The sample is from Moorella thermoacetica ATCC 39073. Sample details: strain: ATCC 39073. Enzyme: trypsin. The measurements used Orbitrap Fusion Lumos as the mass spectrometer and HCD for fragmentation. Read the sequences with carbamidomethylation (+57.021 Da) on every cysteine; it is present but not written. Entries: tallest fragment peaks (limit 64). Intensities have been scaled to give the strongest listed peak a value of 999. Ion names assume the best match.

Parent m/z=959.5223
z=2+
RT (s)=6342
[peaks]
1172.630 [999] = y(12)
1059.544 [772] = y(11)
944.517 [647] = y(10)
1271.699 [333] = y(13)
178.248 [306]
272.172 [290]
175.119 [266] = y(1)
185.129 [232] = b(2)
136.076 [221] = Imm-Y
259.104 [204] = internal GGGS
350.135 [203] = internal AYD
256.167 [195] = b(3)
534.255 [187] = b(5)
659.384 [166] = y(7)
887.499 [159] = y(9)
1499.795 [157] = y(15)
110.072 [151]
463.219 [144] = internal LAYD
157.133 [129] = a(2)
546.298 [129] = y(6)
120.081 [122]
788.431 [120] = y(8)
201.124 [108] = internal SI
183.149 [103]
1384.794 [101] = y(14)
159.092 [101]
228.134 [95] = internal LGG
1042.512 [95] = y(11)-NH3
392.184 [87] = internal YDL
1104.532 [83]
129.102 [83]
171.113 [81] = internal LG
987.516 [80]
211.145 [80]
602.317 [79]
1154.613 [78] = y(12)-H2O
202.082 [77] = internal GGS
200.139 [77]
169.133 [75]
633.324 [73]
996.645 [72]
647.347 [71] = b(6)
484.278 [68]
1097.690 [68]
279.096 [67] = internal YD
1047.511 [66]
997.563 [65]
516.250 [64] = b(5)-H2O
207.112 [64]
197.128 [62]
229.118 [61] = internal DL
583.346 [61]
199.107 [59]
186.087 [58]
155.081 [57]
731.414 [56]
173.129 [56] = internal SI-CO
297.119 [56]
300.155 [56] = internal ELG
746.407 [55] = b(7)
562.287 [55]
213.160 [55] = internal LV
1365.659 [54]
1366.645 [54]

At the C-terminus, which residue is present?
Arginine, symbol R.

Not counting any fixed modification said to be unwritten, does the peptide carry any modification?
Yes, it is modified: deamidation on N9.

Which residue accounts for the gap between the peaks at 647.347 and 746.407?
That is a gap of 99.060, so it matches valine (V) (residue mass 99.068).

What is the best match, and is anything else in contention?
1. ALAYDLVLN(deam)GVELGGGSIR: high, 99%

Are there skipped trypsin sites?
Zero.

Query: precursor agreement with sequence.
m/z (calc) = 959.5176; error = +4.8 ppm.